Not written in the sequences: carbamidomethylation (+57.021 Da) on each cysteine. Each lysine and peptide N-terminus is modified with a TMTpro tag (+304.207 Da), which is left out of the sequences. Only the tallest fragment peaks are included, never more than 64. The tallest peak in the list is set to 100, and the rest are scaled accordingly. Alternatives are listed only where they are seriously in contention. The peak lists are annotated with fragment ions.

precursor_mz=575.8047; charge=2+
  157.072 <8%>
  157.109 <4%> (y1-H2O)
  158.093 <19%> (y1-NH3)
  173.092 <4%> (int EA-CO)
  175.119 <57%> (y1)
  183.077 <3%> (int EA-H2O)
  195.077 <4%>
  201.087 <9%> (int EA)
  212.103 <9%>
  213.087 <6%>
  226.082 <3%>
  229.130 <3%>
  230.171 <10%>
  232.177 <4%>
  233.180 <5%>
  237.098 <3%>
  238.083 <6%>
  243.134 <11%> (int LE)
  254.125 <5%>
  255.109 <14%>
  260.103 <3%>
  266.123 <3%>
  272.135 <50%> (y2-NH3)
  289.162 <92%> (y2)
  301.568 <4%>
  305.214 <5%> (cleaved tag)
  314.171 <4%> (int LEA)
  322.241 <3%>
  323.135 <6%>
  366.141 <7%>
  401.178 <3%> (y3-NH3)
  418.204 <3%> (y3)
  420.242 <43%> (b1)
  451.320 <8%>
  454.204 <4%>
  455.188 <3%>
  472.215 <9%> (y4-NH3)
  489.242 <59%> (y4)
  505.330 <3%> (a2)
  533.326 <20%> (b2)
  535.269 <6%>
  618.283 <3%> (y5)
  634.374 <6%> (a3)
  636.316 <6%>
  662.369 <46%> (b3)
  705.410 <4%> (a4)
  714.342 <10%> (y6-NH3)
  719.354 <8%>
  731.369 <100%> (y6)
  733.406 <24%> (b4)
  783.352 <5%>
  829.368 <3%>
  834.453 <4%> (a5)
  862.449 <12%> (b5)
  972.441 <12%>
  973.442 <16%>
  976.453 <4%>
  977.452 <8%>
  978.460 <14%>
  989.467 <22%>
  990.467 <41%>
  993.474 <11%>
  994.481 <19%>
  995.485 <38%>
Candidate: DLEAENR
Probability correct: 99%
Share of listed intensity explained: 65% | Bonds covered: 6 of 6 | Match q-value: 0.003

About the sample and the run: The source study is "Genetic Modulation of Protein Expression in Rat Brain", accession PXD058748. Sample source (organism): Rattus norvegicus. Sample conditions: material: whole brain. The protease used was trypsin. Precursors were fragmented using HCD; instrument: Orbitrap Fusion.